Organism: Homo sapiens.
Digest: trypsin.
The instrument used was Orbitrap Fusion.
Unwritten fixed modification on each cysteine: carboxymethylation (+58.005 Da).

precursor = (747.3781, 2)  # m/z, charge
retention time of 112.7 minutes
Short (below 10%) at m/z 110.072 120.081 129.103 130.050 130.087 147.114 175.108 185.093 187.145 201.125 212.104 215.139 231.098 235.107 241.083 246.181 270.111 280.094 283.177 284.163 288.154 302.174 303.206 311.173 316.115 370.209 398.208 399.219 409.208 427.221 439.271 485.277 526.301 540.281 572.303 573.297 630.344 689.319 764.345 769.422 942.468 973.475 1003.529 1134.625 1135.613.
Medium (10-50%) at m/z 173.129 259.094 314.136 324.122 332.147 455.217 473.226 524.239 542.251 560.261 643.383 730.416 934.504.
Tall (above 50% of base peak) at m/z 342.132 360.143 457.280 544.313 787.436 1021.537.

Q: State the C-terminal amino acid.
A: It is lysine (K).

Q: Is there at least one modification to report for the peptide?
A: Yes (formylation on the N-terminus).

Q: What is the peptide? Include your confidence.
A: (+27.99)-TETISFGSVSPGGVK
Confidence: 90%

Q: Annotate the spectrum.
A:
147.114: y1
246.181: y2
303.206: y3
457.280: y5
544.313: y6
643.383: y7
730.416: y8
787.436: y9
934.504: y10
1021.537: y11
1134.625: y12
130.050: b1
259.094: b2
360.143: b3
473.226: b4
560.261: b5
764.345: b7
129.103: y1-H2O
130.087: y1-NH3
526.301: y6-H2O
769.422: y9-H2O
1003.529: y11-H2O
241.083: b2-H2O
342.132: b3-H2O
455.217: b4-H2O
542.251: b5-H2O
689.319: b6-H2O
231.098: a2
332.147: a3
173.129: int. IS-CO
185.093: int. SP
187.145: int. TI-CO
201.125: int. IS
212.104: int. PGG
215.139: int. TI
284.163: int. VSP
302.174: int. TIS
311.173: int. PGGV
120.081: immonium F

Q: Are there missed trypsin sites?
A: There are none.

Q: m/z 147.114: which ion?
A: m/z 147.114 is labelled y1, which refers to the last residue (K), charge 1+.

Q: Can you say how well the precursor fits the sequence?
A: The deviation from the calculated m/z of 747.3777 is +0.5 ppm.

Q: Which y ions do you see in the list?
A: y1, y2, y3, y5, y6, y7, y8, y9, y10, y11 and y12.